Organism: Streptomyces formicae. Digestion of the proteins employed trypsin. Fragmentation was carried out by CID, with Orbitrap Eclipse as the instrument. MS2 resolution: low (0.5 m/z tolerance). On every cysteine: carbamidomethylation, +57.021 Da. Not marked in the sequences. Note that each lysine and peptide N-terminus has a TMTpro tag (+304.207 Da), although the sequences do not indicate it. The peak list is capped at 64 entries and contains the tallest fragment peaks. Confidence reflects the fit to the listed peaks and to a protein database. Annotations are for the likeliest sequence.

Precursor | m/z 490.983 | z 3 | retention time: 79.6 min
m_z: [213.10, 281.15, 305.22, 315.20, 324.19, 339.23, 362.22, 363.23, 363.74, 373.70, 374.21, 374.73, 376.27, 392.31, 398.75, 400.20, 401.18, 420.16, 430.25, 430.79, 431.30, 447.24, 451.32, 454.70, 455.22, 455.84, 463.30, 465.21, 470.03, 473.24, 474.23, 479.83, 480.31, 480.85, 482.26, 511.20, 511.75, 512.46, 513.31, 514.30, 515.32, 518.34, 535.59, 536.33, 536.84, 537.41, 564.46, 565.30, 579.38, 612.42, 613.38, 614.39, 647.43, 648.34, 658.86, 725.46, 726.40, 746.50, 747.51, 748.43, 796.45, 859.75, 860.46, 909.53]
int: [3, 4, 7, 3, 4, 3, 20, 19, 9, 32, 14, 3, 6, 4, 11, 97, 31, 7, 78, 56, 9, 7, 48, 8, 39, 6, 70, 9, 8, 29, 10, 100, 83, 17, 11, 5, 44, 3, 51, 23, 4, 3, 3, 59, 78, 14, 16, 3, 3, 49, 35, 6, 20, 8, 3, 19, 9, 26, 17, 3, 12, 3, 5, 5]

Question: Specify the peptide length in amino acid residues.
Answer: The peptide has 11 residues.

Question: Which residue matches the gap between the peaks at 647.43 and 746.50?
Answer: Spacing 99.07 -> valine (V), residue mass 99.07.

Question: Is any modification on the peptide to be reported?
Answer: No modification to report.

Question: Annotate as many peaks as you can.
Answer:
  400.20 y3
  513.31 y4
  612.42 y5
  725.46 y6
  363.74 y6^2+
  647.43 b4
  746.50 b5
  373.70 b5^2+
  430.25 b6^2+
  479.83 b7^2+
  536.84 b8^2+
  518.34 y10-H2O^2+
  447.24 a2
  401.18 y3 isotope
  514.30 y4 isotope
  648.34 b4 isotope
  726.40 y6 isotope

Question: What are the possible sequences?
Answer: IGTAVLVLPQR (high)

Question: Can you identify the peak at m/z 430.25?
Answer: m/z: 430.25 | Ion: b6^2+ | Description: the first 6 residues (IGTAVL), charge 2+

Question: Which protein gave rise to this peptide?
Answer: Hydride transferase 1 (KY5_0706, A0A291Q2M9), residues 85 to 95.

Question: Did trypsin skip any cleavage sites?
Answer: It has none.